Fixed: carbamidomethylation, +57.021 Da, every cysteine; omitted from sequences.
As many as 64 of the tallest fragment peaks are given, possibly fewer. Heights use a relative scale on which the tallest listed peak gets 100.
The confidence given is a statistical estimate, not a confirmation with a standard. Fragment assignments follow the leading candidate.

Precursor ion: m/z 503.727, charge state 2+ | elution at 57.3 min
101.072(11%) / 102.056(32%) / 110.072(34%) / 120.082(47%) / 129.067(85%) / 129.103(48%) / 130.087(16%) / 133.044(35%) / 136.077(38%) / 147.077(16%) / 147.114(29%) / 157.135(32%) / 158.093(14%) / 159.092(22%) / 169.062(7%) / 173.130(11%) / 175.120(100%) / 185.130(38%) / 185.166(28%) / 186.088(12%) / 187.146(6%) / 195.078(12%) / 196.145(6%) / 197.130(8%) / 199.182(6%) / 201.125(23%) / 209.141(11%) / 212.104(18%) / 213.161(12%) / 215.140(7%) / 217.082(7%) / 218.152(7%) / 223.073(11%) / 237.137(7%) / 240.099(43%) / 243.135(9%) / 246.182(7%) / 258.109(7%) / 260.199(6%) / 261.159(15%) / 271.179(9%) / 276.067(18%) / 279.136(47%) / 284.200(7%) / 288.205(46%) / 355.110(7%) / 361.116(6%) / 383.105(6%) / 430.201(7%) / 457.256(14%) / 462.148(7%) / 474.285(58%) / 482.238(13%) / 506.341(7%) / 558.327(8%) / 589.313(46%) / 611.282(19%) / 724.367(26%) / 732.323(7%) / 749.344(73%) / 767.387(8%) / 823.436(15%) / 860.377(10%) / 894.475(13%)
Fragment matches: 175.120 y1 +R | 288.205 y2 +L | 474.285 y3 +W | 589.313 y4 +D | 749.344 y5 +C | 258.109 b2 +EQ | 158.093 y1-NH3 | 271.179 y2-NH3 | 457.256 y3-NH3 | 732.323 y5-NH3 | 860.377 y6-NH3 | 430.201 y6-H2O++ | 240.099 b2-H2O | 102.056 a1 | 462.148 internal CDW | 101.072 imm Q | 133.044 imm C(cam) | 159.092 imm W
Top candidate: EQCDWLR
How sure: probable
Modifications: only the fixed ones; Formula: C42H63N13O14S; Backbone bonds with an ion: 5 of 6; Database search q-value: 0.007; Protein: 2-oxoglutarate dehydrogenase, mitochondrial (KGD1, A0A1D8PJ26); Taxon: Candida albicans; Stretches of unproven order: E1-Q2

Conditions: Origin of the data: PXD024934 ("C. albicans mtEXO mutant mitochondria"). The sample comes from Candida albicans. Enzyme used for proteolysis: trypsin. Peptides were fragmented with HCD and the spectra were recorded on LTQ Orbitrap Elite.